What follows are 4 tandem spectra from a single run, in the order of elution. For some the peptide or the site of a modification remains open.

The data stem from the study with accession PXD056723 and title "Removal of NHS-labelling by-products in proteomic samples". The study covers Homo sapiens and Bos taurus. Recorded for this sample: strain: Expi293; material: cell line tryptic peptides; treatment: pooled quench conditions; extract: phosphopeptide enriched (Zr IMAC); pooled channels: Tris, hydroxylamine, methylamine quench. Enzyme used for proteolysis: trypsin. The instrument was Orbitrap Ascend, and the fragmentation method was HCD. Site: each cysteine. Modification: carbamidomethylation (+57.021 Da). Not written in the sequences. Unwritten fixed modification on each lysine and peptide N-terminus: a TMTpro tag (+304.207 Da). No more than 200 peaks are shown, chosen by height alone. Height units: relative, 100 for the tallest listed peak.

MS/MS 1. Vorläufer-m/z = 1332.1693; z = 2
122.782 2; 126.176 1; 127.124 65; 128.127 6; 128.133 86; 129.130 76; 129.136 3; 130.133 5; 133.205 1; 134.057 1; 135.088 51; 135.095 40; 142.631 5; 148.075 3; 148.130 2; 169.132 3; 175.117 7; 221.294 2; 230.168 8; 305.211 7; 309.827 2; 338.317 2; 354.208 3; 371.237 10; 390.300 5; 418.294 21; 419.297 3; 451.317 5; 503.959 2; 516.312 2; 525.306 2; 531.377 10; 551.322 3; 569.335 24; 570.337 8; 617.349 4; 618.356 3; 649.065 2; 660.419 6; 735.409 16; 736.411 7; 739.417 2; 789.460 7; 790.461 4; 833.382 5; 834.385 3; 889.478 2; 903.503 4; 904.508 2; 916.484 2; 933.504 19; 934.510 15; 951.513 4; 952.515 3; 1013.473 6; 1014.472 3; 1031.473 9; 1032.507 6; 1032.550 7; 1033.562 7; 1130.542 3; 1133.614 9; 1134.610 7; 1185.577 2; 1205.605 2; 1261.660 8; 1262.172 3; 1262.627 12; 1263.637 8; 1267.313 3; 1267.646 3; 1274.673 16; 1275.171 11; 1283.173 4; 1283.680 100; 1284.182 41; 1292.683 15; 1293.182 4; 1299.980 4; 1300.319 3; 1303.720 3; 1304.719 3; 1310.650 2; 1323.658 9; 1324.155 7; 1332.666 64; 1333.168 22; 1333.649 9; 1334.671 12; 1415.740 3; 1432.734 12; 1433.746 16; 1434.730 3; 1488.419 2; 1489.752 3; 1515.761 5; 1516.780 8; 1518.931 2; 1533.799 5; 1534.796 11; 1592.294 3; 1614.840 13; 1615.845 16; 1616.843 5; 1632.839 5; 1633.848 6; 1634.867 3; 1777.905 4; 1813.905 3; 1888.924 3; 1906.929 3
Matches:
* LLEENETEAVTVPTPS(+79.97)PTPVR (prob. 0.98)
Mods: phosphorylation on S16; Elemental formula: C107[13C]7H189N26[15N]2O42P; Mass error: -7.0 ppm; Protein's organism: Homo sapiens; Neutral mass: 2662.324 Da
Annotation:
  128.133 tag reporter
  129.130 tag reporter
  127.124 tag reporter
  569.335 y_5
  418.294 b_1
  933.504 y_9-98
  735.409 y_7-98
  1615.845 b_12-18 13C
  1433.746 b_10 13C
  934.510 y_9-98 13C
  1614.840 b_12-18
  1432.734 b_10
  1262.627 b_8
  531.377 b_2
  371.237 y_3
  1323.658 precursor-17^2
  1133.614 y_11-98
  1031.473 y_9
  1263.637 b_8 13C
  570.337 y_5 13C
  1134.610 y_11-98 13C
  736.411 y_7-98 13C
  1032.550 b_6
  175.117 y_1
  1324.155 precursor-17^2 13C
  789.460 b_4
  305.211 intact tag
  1033.562 b_6 13C
  660.419 b_3
  128.127 tag reporter
  1013.473 y_9-18
  1633.848 b_12 13C
  833.382 y_7
  390.300 a_1
  1616.843 b_12-18 13C2
  1515.761 b_11-18
  130.133 tag reporter
  1533.799 b_11
  1632.839 b_12
  903.503 b_5
  790.461 b_4 13C
  1283.173 precursor-98^2
  1130.542 y_10
  1014.472 y_9-18 13C
  1304.719 y_13-98 13C
  834.385 y_7 13C
  1303.720 y_13-98
  1813.905 b_14-17
  551.322 y_5-18
  419.297 b_1 13C
  354.208 y_3-17
  129.136 tag reporter
  904.508 b_5 13C

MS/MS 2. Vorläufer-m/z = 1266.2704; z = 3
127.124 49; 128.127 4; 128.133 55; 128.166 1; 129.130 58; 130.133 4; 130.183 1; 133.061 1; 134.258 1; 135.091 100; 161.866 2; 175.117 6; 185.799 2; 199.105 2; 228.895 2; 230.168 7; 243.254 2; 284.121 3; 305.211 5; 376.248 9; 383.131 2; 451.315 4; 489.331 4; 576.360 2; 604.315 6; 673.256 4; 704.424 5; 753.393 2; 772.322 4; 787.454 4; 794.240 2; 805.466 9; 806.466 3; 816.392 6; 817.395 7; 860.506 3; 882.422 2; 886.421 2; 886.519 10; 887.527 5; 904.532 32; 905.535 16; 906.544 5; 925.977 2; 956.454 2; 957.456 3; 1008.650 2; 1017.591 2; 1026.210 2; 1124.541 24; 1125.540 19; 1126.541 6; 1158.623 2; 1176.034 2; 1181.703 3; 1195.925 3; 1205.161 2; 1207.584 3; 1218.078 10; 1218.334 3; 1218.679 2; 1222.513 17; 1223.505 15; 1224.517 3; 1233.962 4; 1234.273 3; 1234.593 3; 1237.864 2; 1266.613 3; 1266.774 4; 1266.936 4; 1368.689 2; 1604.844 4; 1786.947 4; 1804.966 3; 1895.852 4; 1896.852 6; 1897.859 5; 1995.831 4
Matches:
* ALSQTVPSSGTNGVSLPADCTGAVPAAS(+79.97)PDTAAWR (prob. 0.90)
Mods: phosphorylation on S28; Elemental formula: C152[13C]7H256N43[15N]2O58PS; Mass error: -5.4 ppm; Protein's organism: Homo sapiens; Neutral mass: 3795.789 Da
Annotation:
  129.130 tag reporter
  128.133 tag reporter
  127.124 tag reporter
  904.532 b_6
  1124.541 y_11-98
  1125.540 y_11-98 13C
  1222.513 y_11
  905.535 b_6 13C
  886.519 b_6-18
  376.248 b_1
  805.466 b_5
  817.395 y_7 13C
  604.315 y_5
  816.392 y_7
  1126.541 y_11-98 13C2
  175.117 y_1
  1896.852 y_19-98 13C
  887.527 b_6-18 13C
  704.424 b_4
  305.211 intact tag
  1897.859 y_19-98 13C2
  906.544 b_6 13C2
  130.133 tag reporter
  489.331 b_2
  1895.852 y_19-98
  128.127 tag reporter
  1786.947 b_16-17
  787.454 b_5-18
  806.466 b_5 13C
  284.121 int PAD
  1158.623 b_9-17
  576.360 b_3
  956.454 y_9-98

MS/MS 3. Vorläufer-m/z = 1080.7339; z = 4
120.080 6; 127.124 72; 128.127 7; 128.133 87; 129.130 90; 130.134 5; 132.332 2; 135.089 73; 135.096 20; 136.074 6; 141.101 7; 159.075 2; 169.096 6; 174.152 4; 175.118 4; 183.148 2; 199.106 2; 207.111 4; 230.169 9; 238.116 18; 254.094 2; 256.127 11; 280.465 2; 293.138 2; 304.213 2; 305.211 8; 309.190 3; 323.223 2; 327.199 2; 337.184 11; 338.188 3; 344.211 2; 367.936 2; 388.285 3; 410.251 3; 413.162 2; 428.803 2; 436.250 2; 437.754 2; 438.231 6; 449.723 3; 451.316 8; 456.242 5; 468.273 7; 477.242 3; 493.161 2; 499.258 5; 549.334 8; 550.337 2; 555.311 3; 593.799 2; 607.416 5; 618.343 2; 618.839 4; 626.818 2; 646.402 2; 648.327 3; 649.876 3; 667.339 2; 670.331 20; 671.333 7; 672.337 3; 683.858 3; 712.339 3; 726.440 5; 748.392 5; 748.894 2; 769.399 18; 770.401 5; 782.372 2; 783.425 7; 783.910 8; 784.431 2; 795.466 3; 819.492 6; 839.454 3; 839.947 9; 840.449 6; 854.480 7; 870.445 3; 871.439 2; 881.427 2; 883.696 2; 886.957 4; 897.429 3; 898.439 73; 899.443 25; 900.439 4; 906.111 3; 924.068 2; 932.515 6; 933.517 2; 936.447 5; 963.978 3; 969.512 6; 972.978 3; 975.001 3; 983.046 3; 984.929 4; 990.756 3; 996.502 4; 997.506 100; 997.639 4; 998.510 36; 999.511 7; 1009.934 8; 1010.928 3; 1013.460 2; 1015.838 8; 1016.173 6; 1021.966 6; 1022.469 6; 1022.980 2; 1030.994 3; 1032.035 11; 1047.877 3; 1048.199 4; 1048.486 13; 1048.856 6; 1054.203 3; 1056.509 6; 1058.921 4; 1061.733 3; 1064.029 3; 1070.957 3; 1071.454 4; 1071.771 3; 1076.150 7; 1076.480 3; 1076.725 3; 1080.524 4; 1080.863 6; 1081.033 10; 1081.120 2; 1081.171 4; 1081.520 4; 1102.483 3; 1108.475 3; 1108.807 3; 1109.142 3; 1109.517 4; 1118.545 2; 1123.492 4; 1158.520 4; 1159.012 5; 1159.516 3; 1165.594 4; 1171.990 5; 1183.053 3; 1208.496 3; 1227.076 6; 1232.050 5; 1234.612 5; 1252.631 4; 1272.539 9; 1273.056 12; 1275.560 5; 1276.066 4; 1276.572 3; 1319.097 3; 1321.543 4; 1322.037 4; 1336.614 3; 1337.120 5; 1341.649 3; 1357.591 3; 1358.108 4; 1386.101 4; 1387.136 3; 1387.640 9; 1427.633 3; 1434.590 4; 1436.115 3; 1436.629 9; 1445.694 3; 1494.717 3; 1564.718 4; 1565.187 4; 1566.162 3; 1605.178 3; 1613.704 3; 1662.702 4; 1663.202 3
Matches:
* YSDVEVPASVTGYSFASDGDSGTCS(+79.97)PLRHS(+79.97)FQK (prob. 0.65)
* YSDVEVPASVTGYSFASDGDS(+79.97)GTCSPLRHS(+79.97)FQK (prob. 0.20)
* YSDVEVPASVTGYSFASDGDSGT(+79.97)CSPLRHS(+79.97)FQK (prob. 0.10)
Same sequence; the site is what is uncertain.
Protein's organism: Homo sapiens; Neutral mass: 4318.906 Da
Annotation, assuming the first:
  997.506 b_6
  129.130 tag reporter
  128.133 tag reporter
  898.439 b_5
  127.124 tag reporter
  998.510 b_6 13C
  899.443 b_5 13C
  670.331 b_3
  769.399 b_4
  238.116 int PAS-18
  256.127 int PAS
  451.316 y_1
  305.211 intact tag
  468.273 b_1
  128.127 tag reporter
  141.101 int PA-28
  999.511 b_6 13C2
  671.333 b_3 13C
  969.512 a_6
  1021.966 y_15-98^2
  932.515 y_5-98
  120.080 immonium F
  1022.469 y_15-98^2 13C
  136.074 immonium Y
  169.096 int PA
  1275.560 y_20-98^2
  770.401 b_4 13C
  726.440 y_3
  456.242 int PASVT
  130.134 tag reporter
  1234.612 b_9-18
  1159.012 y_18-98^2 13C
  1171.990 y_17^2
  1232.050 y_19-98^2
  984.929 y_13^2
  1165.594 b_8
  1276.066 y_20-98^2 13C
  1071.454 y_15^2 13C
  900.439 b_5 13C2
  1252.631 b_9
  1158.520 y_18-98^2
  1434.590 y_22^2
  1108.475 y_27^3
  1070.957 y_15^2
  1276.572 y_20-98^2 13C2
  1109.142 y_27^3 13C2
  870.445 a_5
  1159.516 y_18-98^2 13C2
  1605.178 y_26-17^2
  1436.115 y_23-98^2
  1108.807 y_27^3 13C
  795.466 y_4-98
  672.337 b_3 13C2
  649.876 y_8-98^2
  1013.460 y_5-17
  782.372 y_9^2
  933.517 y_5-98 13C
  1022.980 y_15-98^2 13C2
  593.799 y_6^2
  159.075 int AS

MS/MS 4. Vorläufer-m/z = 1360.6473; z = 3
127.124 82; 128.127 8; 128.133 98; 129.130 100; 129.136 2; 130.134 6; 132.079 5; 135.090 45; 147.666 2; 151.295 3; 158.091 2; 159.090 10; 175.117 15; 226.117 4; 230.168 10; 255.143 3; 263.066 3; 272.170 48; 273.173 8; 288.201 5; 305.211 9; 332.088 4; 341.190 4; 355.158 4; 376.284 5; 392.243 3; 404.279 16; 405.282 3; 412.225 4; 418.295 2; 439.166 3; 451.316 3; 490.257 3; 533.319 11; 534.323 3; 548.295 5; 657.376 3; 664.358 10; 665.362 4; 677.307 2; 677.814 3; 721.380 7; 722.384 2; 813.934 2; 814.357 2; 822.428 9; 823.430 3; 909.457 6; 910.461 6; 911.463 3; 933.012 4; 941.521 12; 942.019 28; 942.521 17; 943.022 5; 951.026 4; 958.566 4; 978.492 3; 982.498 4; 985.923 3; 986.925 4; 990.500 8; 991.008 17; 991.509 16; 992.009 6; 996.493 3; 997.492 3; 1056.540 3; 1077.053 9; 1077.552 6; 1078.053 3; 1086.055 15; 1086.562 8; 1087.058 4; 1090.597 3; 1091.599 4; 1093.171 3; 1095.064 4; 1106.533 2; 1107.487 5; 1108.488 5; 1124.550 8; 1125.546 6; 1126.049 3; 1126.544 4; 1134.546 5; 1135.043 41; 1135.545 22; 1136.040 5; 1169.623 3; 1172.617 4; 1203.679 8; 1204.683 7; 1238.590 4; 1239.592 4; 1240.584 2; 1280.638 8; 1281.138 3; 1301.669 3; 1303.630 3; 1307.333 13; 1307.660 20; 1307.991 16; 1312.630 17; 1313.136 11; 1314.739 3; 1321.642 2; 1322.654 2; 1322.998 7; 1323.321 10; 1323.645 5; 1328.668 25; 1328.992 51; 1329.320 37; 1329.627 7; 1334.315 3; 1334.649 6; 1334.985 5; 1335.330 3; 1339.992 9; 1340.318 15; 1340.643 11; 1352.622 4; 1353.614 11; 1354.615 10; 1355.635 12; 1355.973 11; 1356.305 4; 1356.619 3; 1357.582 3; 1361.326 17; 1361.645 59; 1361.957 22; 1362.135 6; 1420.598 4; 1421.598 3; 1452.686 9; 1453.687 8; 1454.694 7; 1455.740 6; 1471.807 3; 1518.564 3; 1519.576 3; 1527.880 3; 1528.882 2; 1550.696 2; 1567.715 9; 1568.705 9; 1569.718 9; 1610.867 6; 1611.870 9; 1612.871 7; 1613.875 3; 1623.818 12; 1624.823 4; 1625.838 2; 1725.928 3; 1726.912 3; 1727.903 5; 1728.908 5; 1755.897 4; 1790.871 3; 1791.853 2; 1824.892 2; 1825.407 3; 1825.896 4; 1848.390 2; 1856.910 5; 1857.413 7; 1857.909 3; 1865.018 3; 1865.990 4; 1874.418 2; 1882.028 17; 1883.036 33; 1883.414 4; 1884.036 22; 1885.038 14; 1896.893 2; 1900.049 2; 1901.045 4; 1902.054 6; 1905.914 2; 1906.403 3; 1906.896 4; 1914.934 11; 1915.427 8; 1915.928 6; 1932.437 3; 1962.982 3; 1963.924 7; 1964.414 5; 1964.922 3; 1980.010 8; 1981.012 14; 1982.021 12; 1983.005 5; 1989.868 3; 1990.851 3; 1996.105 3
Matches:
* VEMGTSSQNDVDM(+15.99)SWIPQETLNQINKAS(+79.97)PR (prob. 0.98)
Mods: oxidation on M13 and phosphorylation on S28; Elemental formula: C157[13C]14H278N43[15N]4O61PS2; Mass error: -10.4 ppm; Neutral mass: 4078.920 Da
Annotation:
  129.130 tag reporter
  128.133 tag reporter
  127.124 tag reporter
  272.170 y_2
  1883.036 y_14-98 13C
  942.019 y_14-98^2 13C
  1884.036 y_14-98 13C2
  942.521 y_14-98^2 13C2
  1882.028 y_14-98
  991.008 y_14^2 13C
  404.279 b_1
  991.509 y_14^2 13C2
  175.117 y_1
  1981.012 y_14 13C
  1885.038 y_14-98 13C3
  941.521 y_14-98^2
  1355.635 y_20-17^2
  1982.021 y_14 13C2
  533.319 b_2
  1353.614 b_10
  159.090 immonium W
  1354.615 b_10 13C
  664.358 b_3
  822.428 b_5
  1568.705 b_12 13C
  1567.715 b_12
  1569.718 b_12 13C2
  305.211 intact tag
  1452.686 b_11
  990.500 y_14^2
  1453.687 b_11 13C
  273.173 y_2 13C
  1980.010 y_14
  128.127 tag reporter
  1124.550 b_8
  1454.694 b_11 13C2
  721.380 b_4
  992.009 y_14^2 13C3
  130.134 tag reporter
  910.461 b_6 13C
  909.457 b_6
  1125.546 b_8 13C
  376.284 a_1
  943.022 y_14-98^2 13C3
  412.225 y_4-98
  355.158 int PQE
  1238.590 b_9
  1126.544 b_8 13C2
  1239.592 b_9 13C
  958.566 y_6-98
  341.190 y_3-98
  665.362 b_3 13C
  405.282 b_1 13C
  823.430 b_5 13C
  657.376 y_9-98^2
  1169.623 y_7
  534.323 b_2 13C
  997.492 b_7 13C
  911.463 b_6 13C2
  1527.880 y_11-98
  996.493 b_7
  1056.540 y_6
  439.166 y_3
  255.143 y_2-17
  1962.982 y_14-17
  1106.533 b_8-18
  722.384 b_4 13C
  158.091 y_1-17
  1528.882 y_11-98 13C
  1550.696 b_12-17
  129.136 tag reporter